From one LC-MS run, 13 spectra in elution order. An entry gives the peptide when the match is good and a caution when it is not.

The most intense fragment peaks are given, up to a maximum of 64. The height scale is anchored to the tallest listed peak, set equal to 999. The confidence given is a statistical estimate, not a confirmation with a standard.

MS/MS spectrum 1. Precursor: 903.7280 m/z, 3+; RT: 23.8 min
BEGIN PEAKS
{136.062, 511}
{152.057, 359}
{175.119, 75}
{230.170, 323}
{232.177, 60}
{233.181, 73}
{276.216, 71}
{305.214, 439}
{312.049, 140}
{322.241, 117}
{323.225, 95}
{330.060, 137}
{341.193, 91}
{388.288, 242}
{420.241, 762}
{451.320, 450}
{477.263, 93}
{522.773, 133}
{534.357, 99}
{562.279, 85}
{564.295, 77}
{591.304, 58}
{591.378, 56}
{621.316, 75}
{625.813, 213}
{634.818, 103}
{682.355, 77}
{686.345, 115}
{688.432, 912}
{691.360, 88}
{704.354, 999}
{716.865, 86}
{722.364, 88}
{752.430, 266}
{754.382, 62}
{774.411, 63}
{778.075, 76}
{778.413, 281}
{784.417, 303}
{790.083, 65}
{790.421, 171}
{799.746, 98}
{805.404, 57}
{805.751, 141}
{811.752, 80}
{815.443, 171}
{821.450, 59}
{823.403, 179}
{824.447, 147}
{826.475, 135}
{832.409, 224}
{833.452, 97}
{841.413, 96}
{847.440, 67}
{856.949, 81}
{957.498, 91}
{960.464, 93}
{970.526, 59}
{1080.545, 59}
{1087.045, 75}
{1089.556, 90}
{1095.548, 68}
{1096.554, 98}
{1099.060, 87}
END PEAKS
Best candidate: (+304.21)-DGSGTPS(+79.97)RHSLSGS(+79.97)S(+79.97)PGM(+15.99)K(+304.21)
Confidence in the match: 50%
Next best: (+304.21)-DGSGTPS(+79.97)RHSLS(+79.97)GSS(+79.97)PGM(+15.99)K(+304.21) (20%); (+304.21)-DGSGT(+79.97)PSRHSLSGS(+79.97)S(+79.97)PGM(+15.99)K(+304.21) (15%); (+304.21)-DGSGT(+79.97)PSRHSLS(+79.97)GSS(+79.97)PGM(+15.99)K(+304.21) (5%)
Fragment ions (top candidate):
704.35 b5-18
688.43 y4-64
420.24 b1
451.32 y1
305.21 cleaved tag
752.43 y4
522.77 b8-98^2
634.82 b10-98^2
534.36 y2-64
477.26 b2
691.36 b11-98^2
722.36 b5
564.30 b3
621.32 b4
821.45 y5-98
591.30 b9-98^2
591.38 y3-64

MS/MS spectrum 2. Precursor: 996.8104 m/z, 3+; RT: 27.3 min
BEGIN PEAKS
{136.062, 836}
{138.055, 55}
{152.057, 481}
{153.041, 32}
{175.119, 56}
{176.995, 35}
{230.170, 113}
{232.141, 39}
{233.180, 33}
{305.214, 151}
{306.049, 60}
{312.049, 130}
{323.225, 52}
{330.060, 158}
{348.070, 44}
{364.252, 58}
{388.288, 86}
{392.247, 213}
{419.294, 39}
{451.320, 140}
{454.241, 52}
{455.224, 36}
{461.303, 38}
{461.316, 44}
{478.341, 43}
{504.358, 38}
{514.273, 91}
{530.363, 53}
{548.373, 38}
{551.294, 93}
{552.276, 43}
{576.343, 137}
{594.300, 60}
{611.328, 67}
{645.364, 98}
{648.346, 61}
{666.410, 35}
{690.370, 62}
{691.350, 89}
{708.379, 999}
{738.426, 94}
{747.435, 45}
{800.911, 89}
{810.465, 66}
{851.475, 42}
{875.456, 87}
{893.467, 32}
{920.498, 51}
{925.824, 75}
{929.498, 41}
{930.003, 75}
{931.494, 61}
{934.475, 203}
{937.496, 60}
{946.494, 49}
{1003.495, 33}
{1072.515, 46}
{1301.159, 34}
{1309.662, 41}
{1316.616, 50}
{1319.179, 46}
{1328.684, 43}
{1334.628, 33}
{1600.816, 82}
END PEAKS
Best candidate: (+304.21)-RDS(+79.97)TEAPK(+304.21)PESS(+79.97)PEPPPGQGR isolated at M+1
Confidence in the match: 70%
Next best: (+304.21)-RDST(+79.97)EAPK(+304.21)PESS(+79.97)PEPPPGQGR isolated at M+1 (20%); (+304.21)-RDS(+79.97)TEAPK(+304.21)PES(+79.97)SPEPPPGQGR isolated at M+1 (10%)
Fragment ions (top candidate):
708.38 y7
934.48 y9
305.21 cleaved tag
576.34 b2
645.36 b3-98
738.43 b8-98^2
514.27 y5
691.35 y7-17
875.46 b5-98
611.33 y6
594.30 y6-17
175.12 y1
1316.62 y13-98
946.49 b6-98
1072.52 y17^2
461.32 b1
851.48 b10-98^2
232.14 y2
1003.50 y10-98

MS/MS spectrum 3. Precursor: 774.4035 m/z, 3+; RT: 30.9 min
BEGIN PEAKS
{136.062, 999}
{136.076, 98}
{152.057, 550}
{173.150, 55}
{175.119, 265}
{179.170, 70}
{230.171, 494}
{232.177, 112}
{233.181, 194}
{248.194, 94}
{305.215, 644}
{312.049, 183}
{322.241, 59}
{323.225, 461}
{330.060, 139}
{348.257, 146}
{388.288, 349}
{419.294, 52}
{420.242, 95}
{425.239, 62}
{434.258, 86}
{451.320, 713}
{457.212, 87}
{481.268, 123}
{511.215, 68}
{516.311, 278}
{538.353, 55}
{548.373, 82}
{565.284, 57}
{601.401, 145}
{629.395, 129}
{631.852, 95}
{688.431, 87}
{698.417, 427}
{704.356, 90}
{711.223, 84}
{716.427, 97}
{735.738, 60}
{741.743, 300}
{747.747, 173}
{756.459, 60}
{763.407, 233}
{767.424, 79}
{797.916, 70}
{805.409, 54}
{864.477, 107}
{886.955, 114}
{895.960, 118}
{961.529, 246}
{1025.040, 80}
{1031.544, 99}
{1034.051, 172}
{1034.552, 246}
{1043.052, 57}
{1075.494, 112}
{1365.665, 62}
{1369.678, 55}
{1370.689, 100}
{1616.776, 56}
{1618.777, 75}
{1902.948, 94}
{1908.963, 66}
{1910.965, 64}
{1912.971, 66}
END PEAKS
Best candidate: (+304.21)-PNIS(+79.97)PSHSRPPGGSDK(+304.21)
Confidence in the match: 85%
Molecular formula: C84[13C]14H160N25[15N]4O33P
Fragment ions:
451.32 y1
305.22 cleaved tag
698.42 b4-98
741.74 precursor-98^3
516.31 b2
961.53 y7
763.41 y12^2
601.40 a3
629.40 b3
481.27 y7^2
886.96 b15-98^2
864.48 y6
631.85 b9-98^2
767.42 y5
797.92 y13-98^2
511.22 int PPGGSD
565.28 int PSHSR

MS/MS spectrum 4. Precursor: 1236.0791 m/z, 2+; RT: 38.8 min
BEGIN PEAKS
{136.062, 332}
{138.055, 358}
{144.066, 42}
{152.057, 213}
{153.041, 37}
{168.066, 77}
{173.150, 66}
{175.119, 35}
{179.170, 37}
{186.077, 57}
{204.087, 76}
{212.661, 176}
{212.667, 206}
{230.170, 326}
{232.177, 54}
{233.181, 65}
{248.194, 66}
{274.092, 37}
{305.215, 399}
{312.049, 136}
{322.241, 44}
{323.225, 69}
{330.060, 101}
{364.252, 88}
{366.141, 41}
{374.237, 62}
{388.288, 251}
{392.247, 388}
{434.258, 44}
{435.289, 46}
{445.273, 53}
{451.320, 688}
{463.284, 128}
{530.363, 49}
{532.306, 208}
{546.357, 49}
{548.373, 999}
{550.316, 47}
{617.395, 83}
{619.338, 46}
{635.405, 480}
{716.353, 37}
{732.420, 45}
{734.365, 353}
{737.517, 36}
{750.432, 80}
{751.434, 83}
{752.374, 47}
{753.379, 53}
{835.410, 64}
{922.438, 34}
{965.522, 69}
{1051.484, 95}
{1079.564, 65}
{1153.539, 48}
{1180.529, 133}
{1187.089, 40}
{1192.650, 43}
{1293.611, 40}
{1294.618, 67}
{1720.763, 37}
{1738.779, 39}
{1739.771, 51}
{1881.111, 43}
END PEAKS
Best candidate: (+304.21)-SASSDT(+79.97)SEELNSQDSPK(+304.21) isolated at M+1
Confidence in the match: 55%
Next best: (+304.21)-SASSDTS(+79.97)EELNSQDSPK(+304.21) isolated at M+1 (30%); (+304.21)-SASS(+79.97)DTSEELNSQDSPK(+304.21) isolated at M+1 (15%)
Fragment ions (top candidate):
548.37 y2
451.32 y1
635.41 y3
305.22 cleaved tag
392.25 b1
734.37 b5-18
532.31 b3-18
1180.53 b9-98
463.28 b2
1051.48 b8-98
364.25 a1
617.40 y3-18
751.43 y4 isotope
750.43 y4
965.52 y6
1294.62 b10-98 isotope
1079.56 y7
835.41 b6-98
445.27 b2-18
753.38 b5 isotope
530.36 y2-18
752.37 b5
550.32 b3
619.34 b4-18
435.29 a2
732.42 y4-18
1192.65 y8
1293.61 b10-98
922.44 b7-98

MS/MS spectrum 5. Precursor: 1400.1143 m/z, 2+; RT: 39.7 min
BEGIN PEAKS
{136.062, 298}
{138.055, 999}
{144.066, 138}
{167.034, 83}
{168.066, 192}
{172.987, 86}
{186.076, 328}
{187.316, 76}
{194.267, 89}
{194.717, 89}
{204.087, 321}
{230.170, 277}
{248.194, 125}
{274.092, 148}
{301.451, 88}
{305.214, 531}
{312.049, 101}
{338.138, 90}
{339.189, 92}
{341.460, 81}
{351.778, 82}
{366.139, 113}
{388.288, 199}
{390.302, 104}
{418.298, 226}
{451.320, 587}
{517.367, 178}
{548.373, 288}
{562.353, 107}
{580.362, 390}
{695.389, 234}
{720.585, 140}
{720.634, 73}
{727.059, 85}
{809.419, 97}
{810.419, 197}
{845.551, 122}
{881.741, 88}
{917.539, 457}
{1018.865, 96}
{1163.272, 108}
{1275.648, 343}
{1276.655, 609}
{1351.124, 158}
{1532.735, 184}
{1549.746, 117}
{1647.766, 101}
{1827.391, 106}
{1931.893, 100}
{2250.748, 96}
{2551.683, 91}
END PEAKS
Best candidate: (+304.21)-LVREDENDAS(+79.97)DDEDDDEK(+304.21) isolated at M+2
Confidence in the match: 85%
Molecular formula: C97[13C]14H176N25[15N]4O52P
Fragment ions:
1276.66 b8 isotope
451.32 y1
305.21 cleaved tag
917.54 b5
580.36 y2
1275.65 b8
695.39 y3
418.30 b1
810.42 y4
517.37 b2
562.35 y2-18
390.30 a1

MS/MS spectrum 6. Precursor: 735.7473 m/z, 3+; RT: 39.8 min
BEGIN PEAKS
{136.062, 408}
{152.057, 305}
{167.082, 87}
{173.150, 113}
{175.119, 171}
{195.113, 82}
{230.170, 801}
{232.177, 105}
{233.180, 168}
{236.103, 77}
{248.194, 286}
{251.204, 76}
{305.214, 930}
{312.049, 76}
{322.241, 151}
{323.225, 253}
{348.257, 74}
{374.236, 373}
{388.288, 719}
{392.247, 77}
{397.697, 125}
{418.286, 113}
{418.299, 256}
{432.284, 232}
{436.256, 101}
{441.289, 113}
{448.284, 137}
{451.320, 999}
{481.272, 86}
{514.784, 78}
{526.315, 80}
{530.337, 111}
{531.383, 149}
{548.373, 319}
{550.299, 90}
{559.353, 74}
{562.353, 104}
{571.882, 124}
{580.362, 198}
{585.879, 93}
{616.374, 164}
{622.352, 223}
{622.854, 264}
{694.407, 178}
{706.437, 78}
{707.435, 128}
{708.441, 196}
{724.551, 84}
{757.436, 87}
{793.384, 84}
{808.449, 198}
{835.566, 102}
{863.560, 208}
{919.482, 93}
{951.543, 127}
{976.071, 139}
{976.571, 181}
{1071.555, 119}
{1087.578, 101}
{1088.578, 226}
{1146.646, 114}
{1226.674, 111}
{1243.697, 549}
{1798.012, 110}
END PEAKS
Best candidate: (+304.21)-S(+79.97)GK(+304.21)PPLQNNEK(+304.21) isolated at M+1
Confidence in the match: 99%
Molecular formula: C75[13C]21H162N19[15N]6O30P
Fragment ions:
451.32 y1
305.21 cleaved tag
1243.70 y8
622.85 y8^2 isotope
432.28 b3-98^2
622.35 y8^2
863.56 b3-98
580.36 y2
808.45 y4
694.41 y3
1146.65 y7
1226.67 y8-17
562.35 y2-18
436.26 int PPLQ
585.88 b6-98^2
919.48 y5-17
550.30 int PPLQN
481.27 b3^2

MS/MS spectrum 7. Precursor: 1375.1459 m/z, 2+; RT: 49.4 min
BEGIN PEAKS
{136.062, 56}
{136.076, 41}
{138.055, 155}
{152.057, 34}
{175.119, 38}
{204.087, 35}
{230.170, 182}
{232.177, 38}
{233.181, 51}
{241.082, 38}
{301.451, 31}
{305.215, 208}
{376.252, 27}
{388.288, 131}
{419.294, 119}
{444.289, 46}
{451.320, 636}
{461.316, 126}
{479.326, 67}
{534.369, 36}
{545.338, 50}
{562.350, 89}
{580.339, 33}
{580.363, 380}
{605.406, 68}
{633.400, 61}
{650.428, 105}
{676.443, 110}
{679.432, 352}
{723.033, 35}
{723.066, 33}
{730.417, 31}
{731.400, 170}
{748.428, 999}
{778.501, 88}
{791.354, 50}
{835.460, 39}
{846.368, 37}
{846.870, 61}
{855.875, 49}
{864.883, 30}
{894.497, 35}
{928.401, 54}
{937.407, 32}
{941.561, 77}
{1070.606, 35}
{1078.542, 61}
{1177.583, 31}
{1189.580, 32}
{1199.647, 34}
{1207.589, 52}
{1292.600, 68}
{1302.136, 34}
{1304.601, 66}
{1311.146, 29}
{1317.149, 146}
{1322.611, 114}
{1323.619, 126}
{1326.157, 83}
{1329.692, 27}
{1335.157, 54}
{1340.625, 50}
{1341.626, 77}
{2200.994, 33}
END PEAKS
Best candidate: (+304.21)-RTADSS(+79.97)SSEDEEEYVVEK(+304.21) isolated at M+1
Confidence in the match: 40%
Next best: (+304.21)-RTADSSSS(+79.97)EDEEEYVVEK(+304.21) isolated at M+1 (30%); (+304.21)-RTADSSS(+79.97)SEDEEEYVVEK(+304.21) isolated at M+1 (25%)
Fragment ions (top candidate):
748.43 b4
451.32 y1
580.36 y2
679.43 y3
305.22 cleaved tag
731.40 b4-17
461.32 b1
1323.62 b10-98 isotope
1322.61 b10-98
562.35 y2-18
778.50 y4
941.56 y5
605.41 a3
633.40 b3
1078.54 b8-98
1207.59 b9-98
545.34 b2-17
136.08 immonium Y
835.46 b5
534.37 a2
1070.61 y6
1199.65 y7
730.42 b4-18

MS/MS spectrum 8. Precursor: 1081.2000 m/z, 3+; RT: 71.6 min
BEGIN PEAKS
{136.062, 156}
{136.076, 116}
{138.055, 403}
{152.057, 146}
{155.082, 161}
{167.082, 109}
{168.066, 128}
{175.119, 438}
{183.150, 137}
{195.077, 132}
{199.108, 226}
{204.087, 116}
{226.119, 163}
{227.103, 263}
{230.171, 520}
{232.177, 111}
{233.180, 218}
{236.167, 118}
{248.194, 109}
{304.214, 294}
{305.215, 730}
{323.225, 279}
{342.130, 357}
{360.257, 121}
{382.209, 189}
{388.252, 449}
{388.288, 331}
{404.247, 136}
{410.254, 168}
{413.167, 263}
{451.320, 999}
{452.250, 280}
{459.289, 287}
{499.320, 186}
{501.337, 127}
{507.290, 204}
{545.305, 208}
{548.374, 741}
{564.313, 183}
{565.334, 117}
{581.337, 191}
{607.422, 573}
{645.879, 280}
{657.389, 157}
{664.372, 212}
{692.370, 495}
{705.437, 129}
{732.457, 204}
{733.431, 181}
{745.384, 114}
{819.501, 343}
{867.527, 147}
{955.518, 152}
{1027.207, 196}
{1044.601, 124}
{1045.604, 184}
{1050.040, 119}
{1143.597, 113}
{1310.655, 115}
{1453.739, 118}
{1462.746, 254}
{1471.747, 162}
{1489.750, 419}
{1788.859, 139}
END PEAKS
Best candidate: (+304.21)-M(+15.99)APT(+79.97)PIPTRSPSDSSTASTPIAEQIER isolated at M+1
Confidence in the match: 75%
Next best: (+304.21)-M(+15.99)APTPIPTRS(+79.97)PSDSSTASTPIAEQIER isolated at M+1 (15%)
Fragment ions (top candidate):
305.22 cleaved tag
175.12 y1
1489.75 y14
459.29 b2-64
452.25 b1
545.31 y4
1471.75 y14-18
955.52 y8
1788.86 y17
1310.66 y25-98^2
745.38 y6
1143.60 y10

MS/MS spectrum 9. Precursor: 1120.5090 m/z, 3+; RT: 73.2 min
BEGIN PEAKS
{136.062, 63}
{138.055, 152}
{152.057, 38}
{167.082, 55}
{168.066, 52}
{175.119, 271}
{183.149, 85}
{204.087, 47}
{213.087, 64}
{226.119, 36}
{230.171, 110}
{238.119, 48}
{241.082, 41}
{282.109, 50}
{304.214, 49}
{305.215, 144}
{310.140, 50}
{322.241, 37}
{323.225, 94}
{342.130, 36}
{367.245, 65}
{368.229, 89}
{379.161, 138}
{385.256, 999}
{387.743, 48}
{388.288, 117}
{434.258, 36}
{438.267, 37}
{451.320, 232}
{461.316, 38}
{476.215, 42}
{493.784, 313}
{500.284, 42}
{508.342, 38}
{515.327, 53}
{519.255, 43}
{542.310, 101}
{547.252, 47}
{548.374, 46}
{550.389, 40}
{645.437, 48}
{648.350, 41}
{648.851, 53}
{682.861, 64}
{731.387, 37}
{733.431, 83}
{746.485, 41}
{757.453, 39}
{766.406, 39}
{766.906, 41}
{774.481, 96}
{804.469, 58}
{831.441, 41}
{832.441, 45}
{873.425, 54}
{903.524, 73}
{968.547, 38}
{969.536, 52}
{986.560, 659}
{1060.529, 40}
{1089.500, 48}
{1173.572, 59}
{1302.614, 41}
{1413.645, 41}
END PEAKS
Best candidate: (+304.21)-RALEET(+79.97)PPDS(+79.97)PAAEQENSVNC(+57.02)VDPLR isolated at M+1
Confidence in the match: 98%
Molecular formula: C127[13C]7H219N37[15N]2O55P2S
Fragment ions:
385.26 y3
986.56 b6-98
493.78 b6-98^2
175.12 y1
305.22 cleaved tag
542.31 b7-98^2
774.48 b4
323.23 b3^2
368.23 y3-17
903.52 b5
367.25 y3-18
213.09 int PD
1173.57 y10
873.43 y7
515.33 b2-17
648.85 b9-98^2 isotope
310.14 int PPD
645.44 b3
387.74 b4^2
500.28 y4
1302.61 y11
1413.65 y12-17
746.49 a4
648.35 b9-98^2
757.45 b4-17
461.32 b1

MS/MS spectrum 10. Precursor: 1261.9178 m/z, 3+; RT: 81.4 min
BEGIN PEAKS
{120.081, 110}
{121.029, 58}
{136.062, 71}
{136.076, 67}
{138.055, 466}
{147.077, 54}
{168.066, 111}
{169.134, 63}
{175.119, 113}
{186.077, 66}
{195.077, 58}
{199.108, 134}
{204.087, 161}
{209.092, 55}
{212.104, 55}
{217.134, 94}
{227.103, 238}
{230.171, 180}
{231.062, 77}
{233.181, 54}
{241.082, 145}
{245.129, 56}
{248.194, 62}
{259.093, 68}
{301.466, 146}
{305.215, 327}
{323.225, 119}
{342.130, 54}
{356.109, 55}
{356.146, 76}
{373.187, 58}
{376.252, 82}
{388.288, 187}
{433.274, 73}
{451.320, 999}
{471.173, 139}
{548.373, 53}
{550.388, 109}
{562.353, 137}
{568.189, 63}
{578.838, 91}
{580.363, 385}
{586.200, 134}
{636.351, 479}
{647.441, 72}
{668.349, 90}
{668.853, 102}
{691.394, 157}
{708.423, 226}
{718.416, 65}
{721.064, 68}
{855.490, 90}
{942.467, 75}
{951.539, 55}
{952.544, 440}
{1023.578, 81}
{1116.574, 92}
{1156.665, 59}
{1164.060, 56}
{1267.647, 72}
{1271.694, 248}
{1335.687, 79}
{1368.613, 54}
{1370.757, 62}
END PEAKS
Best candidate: (+304.21)-QREM(+15.99)LLEDVGS(+79.97)EEEPEEDDEAPFQEK(+304.21) isolated at M+1
Confidence in the match: 90%
Molecular formula: C144[13C]14H247N34[15N]4O64PS
Fragment ions:
451.32 y1
952.54 y5
580.36 y2
305.22 cleaved tag
1271.69 b8-64
708.42 y3
691.39 y3-17
471.17 int PEED
562.35 y2-18
586.20 int PEEDD
120.08 immonium F
668.85 b8^2 isotope
855.49 y4
668.35 b8^2
1023.58 y6
1335.69 b8
356.15 int EEP
433.27 b1
1267.65 y8
718.42 b3
1370.76 b9-64
1156.67 b7-64
373.19 int PFQ

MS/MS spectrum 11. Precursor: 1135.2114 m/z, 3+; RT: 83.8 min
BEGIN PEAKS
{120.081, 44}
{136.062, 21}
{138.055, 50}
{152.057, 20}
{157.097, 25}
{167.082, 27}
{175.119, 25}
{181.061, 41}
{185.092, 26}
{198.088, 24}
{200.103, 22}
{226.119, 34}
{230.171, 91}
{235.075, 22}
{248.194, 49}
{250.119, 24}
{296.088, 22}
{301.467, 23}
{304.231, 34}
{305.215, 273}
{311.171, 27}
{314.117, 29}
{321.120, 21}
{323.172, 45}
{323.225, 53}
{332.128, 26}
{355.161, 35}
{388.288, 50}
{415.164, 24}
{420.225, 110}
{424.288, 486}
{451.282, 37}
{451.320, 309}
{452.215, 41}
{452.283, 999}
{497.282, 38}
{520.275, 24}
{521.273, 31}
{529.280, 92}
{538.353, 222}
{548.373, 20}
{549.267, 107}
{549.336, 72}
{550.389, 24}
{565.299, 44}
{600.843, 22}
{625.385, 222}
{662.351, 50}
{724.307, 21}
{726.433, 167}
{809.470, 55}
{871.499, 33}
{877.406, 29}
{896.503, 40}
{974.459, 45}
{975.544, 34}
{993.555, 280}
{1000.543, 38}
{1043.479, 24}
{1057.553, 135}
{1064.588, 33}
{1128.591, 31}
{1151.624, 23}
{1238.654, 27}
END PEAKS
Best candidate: (+304.21)-FPPPQELSQDSFGSQAS(+79.97)SAPSM(+15.99)TSSK(+304.21) isolated at M+1
Confidence in the match: 20%
Next best: (+304.21)-FPPPQELSQDSFGSQASS(+79.97)APSM(+15.99)TSSK(+304.21) isolated at M+1 (20%); (+304.21)-FPPPQELSQDS(+79.97)FGSQASSAPSM(+15.99)TSSK(+304.21) isolated at M+1 (15%); (+304.21)-FPPPQELS(+79.97)QDSFGSQASSAPSM(+15.99)TSSK(+304.21) isolated at M+1 (15%)
Fragment ions (top candidate):
452.28 b1
424.29 a1
451.32 y1
993.56 y7-64
305.22 cleaved tag
538.35 y2
625.39 y3
726.43 y4
1057.55 y7
420.23 int PPPQ
549.27 int PPPQE
529.28 y7^2
549.34 b2
809.47 y5-64
662.35 int PPPQEL
323.17 int PPQ
120.08 immonium F
565.30 int PPQEL
452.22 int PPQE
896.50 y6-64
497.28 y7-64^2
1000.54 b6
355.16 int PQE
226.12 int PQ
1064.59 y8-64
871.50 b5
1128.59 y8
314.12 int PSM(+15.99)-18
167.08 int PS-18
185.09 int PS
332.13 int PSM(+15.99)
157.10 int PS-28
520.28 y7-18^2
1151.62 y9-64
235.08 int SM(+15.99)
200.10 int QA

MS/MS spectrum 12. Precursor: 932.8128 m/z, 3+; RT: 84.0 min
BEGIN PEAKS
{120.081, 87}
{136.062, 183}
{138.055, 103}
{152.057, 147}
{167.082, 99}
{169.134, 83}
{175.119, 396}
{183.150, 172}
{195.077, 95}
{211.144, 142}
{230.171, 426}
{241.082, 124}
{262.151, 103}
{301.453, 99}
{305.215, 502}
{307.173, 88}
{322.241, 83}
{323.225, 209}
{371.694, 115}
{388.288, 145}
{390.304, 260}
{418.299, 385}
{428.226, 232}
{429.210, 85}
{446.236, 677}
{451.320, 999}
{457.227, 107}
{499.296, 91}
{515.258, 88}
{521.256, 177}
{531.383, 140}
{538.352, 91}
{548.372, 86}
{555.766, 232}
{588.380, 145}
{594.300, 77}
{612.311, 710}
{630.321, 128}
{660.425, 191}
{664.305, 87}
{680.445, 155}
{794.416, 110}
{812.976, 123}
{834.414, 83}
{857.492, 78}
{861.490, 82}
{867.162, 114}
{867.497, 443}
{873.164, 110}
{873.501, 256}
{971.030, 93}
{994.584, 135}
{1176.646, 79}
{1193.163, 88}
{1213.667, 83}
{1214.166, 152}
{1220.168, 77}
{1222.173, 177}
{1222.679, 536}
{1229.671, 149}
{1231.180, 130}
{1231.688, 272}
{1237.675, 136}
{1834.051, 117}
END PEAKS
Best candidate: (+304.21)-LLEGEEERLK(+304.21)LS(+79.97)PS(+79.97)PSSR isolated at M+1
Confidence in the match: 90%
Molecular formula: C102[13C]14H199N27[15N]4O43P2
Fragment ions:
612.31 y6-98
446.24 y4
305.22 cleaved tag
175.12 y1
418.30 b1
390.30 a1
428.23 y4-18
660.43 b3
531.38 b2
994.58 b12-98^2
262.15 y2
515.26 y5-98
429.21 y4-17

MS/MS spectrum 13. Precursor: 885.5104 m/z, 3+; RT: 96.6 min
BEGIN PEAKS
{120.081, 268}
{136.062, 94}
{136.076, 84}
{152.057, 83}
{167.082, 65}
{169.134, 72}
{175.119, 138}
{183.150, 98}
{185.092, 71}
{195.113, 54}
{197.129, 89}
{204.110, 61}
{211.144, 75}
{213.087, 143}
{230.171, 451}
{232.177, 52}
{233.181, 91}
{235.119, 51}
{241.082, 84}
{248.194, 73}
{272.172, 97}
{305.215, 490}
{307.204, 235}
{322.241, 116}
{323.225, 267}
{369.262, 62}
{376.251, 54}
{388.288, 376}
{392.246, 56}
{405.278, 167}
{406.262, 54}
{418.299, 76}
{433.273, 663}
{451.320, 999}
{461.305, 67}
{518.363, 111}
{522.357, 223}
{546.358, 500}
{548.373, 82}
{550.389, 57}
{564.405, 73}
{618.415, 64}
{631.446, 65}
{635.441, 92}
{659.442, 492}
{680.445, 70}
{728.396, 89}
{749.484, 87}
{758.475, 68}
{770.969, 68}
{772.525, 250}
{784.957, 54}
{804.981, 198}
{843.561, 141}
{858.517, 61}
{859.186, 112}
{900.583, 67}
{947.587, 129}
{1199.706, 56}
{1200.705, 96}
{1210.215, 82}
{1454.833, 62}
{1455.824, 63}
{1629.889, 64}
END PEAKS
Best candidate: (+304.21)-QLLLAGLQNAGRS(+79.97)PTNLAK(+304.21) isolated at M+1
Confidence in the match: 99%
Molecular formula: C101[13C]14H200N29[15N]4O35P
Fragment ions:
451.32 y1
433.27 b1
546.36 b2
659.44 b3
305.22 cleaved tag
772.53 b4
522.36 y2
804.98 b13-98^2
405.28 a1
843.56 b5
947.59 y6
518.36 a2
635.44 y3
749.48 y4
900.58 b6
631.45 a3
618.42 y3-17

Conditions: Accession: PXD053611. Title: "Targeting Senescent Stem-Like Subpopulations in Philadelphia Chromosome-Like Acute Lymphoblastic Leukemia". Sample origin: Mus musculus. Cells were lysed, digested, desalted and labelled with TMT16, then pooled. The pool was separated by high-pH HPLC into 40 fractions concatenated to 20. Phosphopeptides were enriched with TiO2 and analysed on a Q Exactive HF. Recorded for this sample: run type: fraction series; material: leukemia cells from xenograft; health: CRLF2-rearranged Ph-like B-cell acute lymphoblastic leukemia; treatment: ruxolitinib in vivo; extract: TiO2 phosphopeptide enrichment; mixed channels: ruxolitinib 0, 3, 7, 28, 56 days in two xenograft models; fraction: 8. Digested with trypsin. Spectra were acquired by HCD fragmentation; the instrument was Q Exactive HF.